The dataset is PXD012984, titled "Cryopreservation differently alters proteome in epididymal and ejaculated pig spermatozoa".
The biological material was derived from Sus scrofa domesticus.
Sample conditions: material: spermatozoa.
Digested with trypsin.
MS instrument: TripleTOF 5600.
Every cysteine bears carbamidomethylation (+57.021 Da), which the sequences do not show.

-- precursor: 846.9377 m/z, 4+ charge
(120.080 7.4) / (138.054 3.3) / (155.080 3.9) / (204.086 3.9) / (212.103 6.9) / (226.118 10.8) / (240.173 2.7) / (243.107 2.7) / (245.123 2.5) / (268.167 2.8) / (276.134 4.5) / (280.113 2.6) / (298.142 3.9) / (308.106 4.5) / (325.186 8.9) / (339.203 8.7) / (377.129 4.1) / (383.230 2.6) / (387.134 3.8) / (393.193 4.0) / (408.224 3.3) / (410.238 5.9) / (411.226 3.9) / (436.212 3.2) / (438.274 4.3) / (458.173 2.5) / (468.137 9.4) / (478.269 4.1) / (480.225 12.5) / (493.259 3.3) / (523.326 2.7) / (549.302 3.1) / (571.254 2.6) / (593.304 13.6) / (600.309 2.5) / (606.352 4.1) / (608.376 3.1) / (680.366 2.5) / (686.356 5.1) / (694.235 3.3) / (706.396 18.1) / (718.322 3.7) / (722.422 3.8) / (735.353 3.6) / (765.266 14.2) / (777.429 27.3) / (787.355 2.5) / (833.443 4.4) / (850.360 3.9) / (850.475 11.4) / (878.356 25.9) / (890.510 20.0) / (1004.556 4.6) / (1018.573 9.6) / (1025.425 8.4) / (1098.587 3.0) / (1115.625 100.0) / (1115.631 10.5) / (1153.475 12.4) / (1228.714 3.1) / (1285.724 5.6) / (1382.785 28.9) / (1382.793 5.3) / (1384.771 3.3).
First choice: FCCPEALFQPNLLGLNQPGLPQLALLSMSR
Assignment confidence: 99%
Close rivals: none found
Formula: C151H242N40O42S3
Theoretical neutral mass: 3383.7192 Da
Intensity explained: 82%
Bond coverage: 18 of 29
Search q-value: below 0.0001
Measured neutral mass: 3383.722 Da
Stretches of unproven order: F1-C2, P4-E5, P10-Q17, M28-R30
Ions assigned:
(120.080 7.4) (imm F) / (138.054 3.3) (n/a) / (155.080 3.9) (internal PG) / (204.086 3.9) (n/a) / (212.103 6.9) (internal PN) / (226.118 10.8) (internal QP) / (240.173 2.7) (n/a) / (243.107 2.7) (internal NQ) / (245.123 2.5) (y2-NH3) / (268.167 2.8) (internal PGL) / (276.134 4.5) (internal FQ) / (280.113 2.6) (a2) / (298.142 3.9) (internal PEA) / (308.106 4.5) (b2) / (325.186 8.9) (internal PNL) / (339.203 8.7) (internal LPQ) / (377.129 4.1) (n/a) / (383.230 2.6) (n/a) / (387.134 3.8) (internal CPE) / (393.193 4.0) (y3) / (408.224 3.3) (n/a) / (410.238 5.9) (internal PQLA) / (411.226 3.9) (internal PEAL) / (436.212 3.2) (n/a) / (438.274 4.3) (internal PNLL) / (458.173 2.5) (internal CPEA) / (468.137 9.4) (b3) / (478.269 4.1) (n/a) / (480.225 12.5) (y4) / (493.259 3.3) (n/a) / (523.326 2.7) (internal PQLAL) / (549.302 3.1) (n/a) / (571.254 2.6) (n/a) / (593.304 13.6) (y5) / (600.309 2.5) (n/a) / (606.352 4.1) (y11-NH3^2+) / (608.376 3.1) (internal PNLLGL) / (680.366 2.5) (n/a) / (686.356 5.1) (internal PEALFQ) / (694.235 3.3) (b5) / (706.396 18.1) (y6) / (718.322 3.7) (n/a) / (722.422 3.8) (n/a) / (735.353 3.6) (n/a) / (765.266 14.2) (b6) / (777.429 27.3) (y7) / (787.355 2.5) (n/a) / (833.443 4.4) (n/a) / (850.360 3.9) (a7) / (850.475 11.4) (n/a) / (878.356 25.9) (b7) / (890.510 20.0) (y8) / (1004.556 4.6) (n/a) / (1018.573 9.6) (y9) / (1025.425 8.4) (b8) / (1098.587 3.0) (y10-NH3) / (1115.625 100.0) (y10) / (1115.631 10.5) (n/a) / (1153.475 12.4) (b9) / (1228.714 3.1) (y11) / (1285.724 5.6) (y12) / (1382.785 28.9) (y13) / (1382.793 5.3) (n/a) / (1384.771 3.3) (n/a).